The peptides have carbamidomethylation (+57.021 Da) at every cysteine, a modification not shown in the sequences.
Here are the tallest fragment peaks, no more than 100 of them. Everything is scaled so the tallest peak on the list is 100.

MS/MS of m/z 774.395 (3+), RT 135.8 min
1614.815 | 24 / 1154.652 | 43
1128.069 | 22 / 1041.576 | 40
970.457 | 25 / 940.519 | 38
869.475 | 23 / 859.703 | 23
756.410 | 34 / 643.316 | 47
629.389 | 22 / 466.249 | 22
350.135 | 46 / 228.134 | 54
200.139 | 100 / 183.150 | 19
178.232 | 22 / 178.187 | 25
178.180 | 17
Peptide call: NLSFDIYEGQITALLGHSGTGK, 90%
Mods: none
Theoretical neutral mass: 2320.1699 Da
Matched intensity: 64%
Bond coverage: 6 of 21
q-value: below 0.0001
Protein: Cholesterol transporter ABCA5 (ABCA5, Q8WWZ7)
Protein positions: 499-520
Residues the ladder does not order: N1-L2, S3-Q10, G16-K22
Fragment matches: 643.316 -> y7, 869.475 -> y9 +LL, 940.519 -> y10 +A, 1041.576 -> y11 +T, 1154.652 -> y12 +I, 228.134 -> b2 +NL, 1614.815 -> y16-NH3, 200.139 -> a2, 350.135 -> SFD internal

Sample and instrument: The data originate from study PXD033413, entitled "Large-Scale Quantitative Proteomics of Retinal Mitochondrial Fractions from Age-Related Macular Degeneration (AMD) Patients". The sample under study is from Homo sapiens. Sample conditions: material: retinal pigment epithelium, organelle-enriched fraction; clinical group: early AMD (Minnesota Grading System stage 2). Peptides were produced with trypsin as the protease. Acquisition instrument: Orbitrap Fusion Lumos.